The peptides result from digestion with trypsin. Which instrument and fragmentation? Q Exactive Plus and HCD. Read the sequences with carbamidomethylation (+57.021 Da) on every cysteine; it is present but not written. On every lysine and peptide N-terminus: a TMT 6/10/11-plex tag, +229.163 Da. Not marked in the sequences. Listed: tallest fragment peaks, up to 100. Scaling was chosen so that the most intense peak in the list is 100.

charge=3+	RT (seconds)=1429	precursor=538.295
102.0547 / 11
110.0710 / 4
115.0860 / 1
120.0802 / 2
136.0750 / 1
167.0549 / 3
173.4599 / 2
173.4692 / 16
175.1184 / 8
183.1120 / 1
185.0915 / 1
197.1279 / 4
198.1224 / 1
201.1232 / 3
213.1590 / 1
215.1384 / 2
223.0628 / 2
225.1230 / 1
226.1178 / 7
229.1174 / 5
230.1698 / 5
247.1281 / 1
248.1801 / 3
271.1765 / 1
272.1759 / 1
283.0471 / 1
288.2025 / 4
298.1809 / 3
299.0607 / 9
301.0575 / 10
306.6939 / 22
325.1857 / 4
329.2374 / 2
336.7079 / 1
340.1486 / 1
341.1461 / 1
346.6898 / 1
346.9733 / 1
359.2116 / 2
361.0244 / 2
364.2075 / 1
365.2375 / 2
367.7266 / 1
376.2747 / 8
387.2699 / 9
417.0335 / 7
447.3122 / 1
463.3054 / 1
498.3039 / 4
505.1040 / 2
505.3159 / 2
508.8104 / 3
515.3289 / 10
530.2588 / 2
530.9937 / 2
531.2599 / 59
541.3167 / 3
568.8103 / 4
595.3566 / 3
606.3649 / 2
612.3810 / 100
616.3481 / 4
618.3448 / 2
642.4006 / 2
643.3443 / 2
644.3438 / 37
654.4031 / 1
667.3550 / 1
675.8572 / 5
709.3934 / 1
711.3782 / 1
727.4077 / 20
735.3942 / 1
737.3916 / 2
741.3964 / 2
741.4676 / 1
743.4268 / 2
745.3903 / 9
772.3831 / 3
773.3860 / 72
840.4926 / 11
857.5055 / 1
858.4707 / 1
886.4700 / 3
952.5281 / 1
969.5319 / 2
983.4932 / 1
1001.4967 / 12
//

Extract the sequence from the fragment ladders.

The precursor ion (m/z 538.295, charge 3+) has a neutral mass of 1611.863 Da.

y ladder, starting at 19.018 for water plus a proton, read from the C-terminus:
y1 175.1184: +156.1006 = R
y2 288.2025: +113.0841 = L/I
y3 387.2699: +99.0674 = V
y4 515.3289: +128.0590 = Q
y5 612.3810: +97.0521 = P
y6 727.4077: +115.0267 = D
y7 840.4926: +113.0849 = L/I
y8 969.5319: +129.0393 = E
Gap between the last y ion and the whole peptide (MH+): 643.34 = a gap that this step does not resolve

b series, N-terminal residue first, counted from a proton (1.007):
b1 359.2116: +358.2043 = E with the terminal +229.16
b3 531.2599: +172.0483 = possibly D + G (order not shown)
b4 644.3438: +113.0839 = L/I
b5 773.3860: +129.0422 = E
b6 886.4700: +113.0840 = L/I
b7 1001.4967: +115.0267 = D

Combined: E<gap 172.0483>LELDPQVLR. These steps give only the mass of each gap. Mass does not tell L from I, so L stands for either.

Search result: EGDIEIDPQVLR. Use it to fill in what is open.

Gap 172.0483 -> GD (172.048)
Its calculated mass is 1611.867 Da, and the precursor gives 1611.863.

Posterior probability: 99%
Matched peaks: y1 (175.1184), y2 (288.2025), y3 (387.2699), y4 (515.3289), y5 (612.3810), y5^2 (306.6939), y6 (727.4077), y6^2 (364.2075), y7 (840.4926), y8 (969.5319), b1 (359.2116), b3 (531.2599), b4 (644.3438), b5 (773.3860), b6 (886.4700), b7 (1001.4967), y2-NH3 (271.1765), y4-NH3 (498.3039), y5-NH3 (595.3566), y5-NH3^2 (298.1809), y6-H2O (709.3934), b7-H2O (983.4932), a4 (616.3481), a5 (745.3903), a6 (858.4707), int PQ-CO (198.1224), int DI-CO (201.1232), int VL (213.1590), int PQ (226.1178), int DI (229.1174), int PQV (325.1857), int DPQ (341.1461), immonium E (102.0547), whole tag (230.1698)